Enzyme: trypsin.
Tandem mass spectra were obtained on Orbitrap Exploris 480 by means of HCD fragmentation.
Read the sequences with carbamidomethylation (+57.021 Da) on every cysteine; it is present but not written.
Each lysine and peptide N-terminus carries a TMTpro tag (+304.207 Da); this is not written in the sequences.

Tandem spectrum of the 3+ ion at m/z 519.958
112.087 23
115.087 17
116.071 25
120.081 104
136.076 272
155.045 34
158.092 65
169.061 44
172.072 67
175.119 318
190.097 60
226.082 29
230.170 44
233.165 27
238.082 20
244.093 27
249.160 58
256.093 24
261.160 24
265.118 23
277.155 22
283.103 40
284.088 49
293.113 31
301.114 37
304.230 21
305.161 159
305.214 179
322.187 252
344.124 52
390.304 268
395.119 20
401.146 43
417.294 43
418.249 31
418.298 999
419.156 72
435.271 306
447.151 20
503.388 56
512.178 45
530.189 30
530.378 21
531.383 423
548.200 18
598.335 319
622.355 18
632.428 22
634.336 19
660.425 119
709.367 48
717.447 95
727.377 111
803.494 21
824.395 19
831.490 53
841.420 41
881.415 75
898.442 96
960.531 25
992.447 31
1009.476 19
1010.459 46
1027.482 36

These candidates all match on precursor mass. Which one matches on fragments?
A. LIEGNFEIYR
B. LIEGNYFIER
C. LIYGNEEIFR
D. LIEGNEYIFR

D
A count of matched b and y ions gives 10 for A, 10 for B, 6 for C and 14 for D.

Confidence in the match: 0.99
Peak annotations: y1 = 175.12 | y2 = 322.19 | y3 = 435.27 | y4 = 598.34 | y5 = 727.38 | y6 = 841.42 | y7 = 898.44 | y8 = 1027.48 | b1 = 418.30 | b2 = 531.38 | b3 = 660.43 | b4 = 717.45 | b5 = 831.49 | b6 = 960.53 | y1-NH3 = 158.09 | y2-NH3 = 305.16 | y3-NH3 = 418.25 | y5-H2O = 709.37 | y6-NH3 = 824.40 | y7-NH3 = 881.42 | y8-H2O = 1009.48 | y8-NH3 = 1010.46 | a1 = 390.30 | a2 = 503.39 | a3 = 632.43 | a5 = 803.49 | int. GN = 172.07 | int. NE-H2O = 226.08 | int. IF-CO = 233.17 | int. NE = 244.09 | int. YI-CO = 249.16 | int. IF = 261.16 | int. EY-CO = 265.12 | int. YI = 277.16 | int. EGN-H2O = 283.10 | int. EY = 293.11 | int. EGN = 301.11 | imm. R-NH3 = 112.09 | imm. F = 120.08 | imm. Y = 136.08 | whole tag = 305.21